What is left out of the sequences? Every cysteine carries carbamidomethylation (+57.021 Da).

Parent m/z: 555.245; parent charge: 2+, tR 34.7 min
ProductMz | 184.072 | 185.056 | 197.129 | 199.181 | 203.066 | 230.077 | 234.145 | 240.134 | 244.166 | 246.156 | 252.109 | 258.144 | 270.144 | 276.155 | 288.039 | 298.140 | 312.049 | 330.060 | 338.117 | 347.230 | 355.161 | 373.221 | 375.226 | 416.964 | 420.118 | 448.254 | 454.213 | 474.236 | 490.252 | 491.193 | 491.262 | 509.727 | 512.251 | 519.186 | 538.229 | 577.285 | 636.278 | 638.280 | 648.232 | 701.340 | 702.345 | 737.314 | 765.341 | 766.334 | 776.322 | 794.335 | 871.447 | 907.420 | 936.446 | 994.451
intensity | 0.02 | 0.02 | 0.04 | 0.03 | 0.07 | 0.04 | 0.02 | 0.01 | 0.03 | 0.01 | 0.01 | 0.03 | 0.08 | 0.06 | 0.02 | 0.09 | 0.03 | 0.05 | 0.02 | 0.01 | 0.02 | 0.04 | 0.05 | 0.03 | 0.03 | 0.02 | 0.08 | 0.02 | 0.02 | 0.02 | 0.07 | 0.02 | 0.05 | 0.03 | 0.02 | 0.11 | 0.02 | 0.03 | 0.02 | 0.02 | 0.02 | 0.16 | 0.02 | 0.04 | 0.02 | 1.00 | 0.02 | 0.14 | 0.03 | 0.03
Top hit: N(deam)SIGCSDVEK
Posterior probability: 99%
PTMs: deamidation on N1; Monoisotopic mass: 1108.4707 Da; Explained intensity: 67%; Protein: PAX3- and PAX7-binding protein 1 (PAXBP1, Q9Y5B6); Protein positions: 866-875; Species: Homo sapiens; Neutral mass: 1108.475 Da
Identified fragments:
| m/z | ion |
|---|---|
| 185.056 | b2-H2O |
| 203.066 | b2 |
| 258.144 | y2-H2O |
| 276.155 | y2 |
| 298.140 | b3-H2O |
| 355.161 | b4-H2O |
| 375.226 | y3 |
| 420.118 | int(GCSD) |
| 454.213 | y8^2+ |
| 490.252 | y4 |
| 577.285 | y5 |
| 737.314 | y6 |
| 776.322 | y7-H2O |
| 794.335 | y7 |
| 907.420 | y8 |
| 994.451 | y9 |

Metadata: The biological source of the sample is Homo sapiens. The sample: run type: fraction series; material: cell lysate tryptic digest; method: 2D SCX-RP UHPLC-MS/MS, short gradients; fraction: SCX flow-through. Digested with trypsin. Fragment ions were generated by HCD.